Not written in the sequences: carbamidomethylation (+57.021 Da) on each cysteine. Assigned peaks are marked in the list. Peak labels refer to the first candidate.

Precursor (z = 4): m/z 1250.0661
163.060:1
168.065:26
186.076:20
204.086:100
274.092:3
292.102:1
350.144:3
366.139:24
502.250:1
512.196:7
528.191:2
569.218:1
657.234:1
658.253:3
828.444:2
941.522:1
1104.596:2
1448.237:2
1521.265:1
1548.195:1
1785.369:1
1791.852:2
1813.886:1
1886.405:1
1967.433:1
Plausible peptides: no peptide assigned
Neutral mass: 4996.235 Da

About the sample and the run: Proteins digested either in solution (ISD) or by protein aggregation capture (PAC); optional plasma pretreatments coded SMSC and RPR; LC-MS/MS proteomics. Proteolysis: trypsin. MS/MS fragmentation: HCD.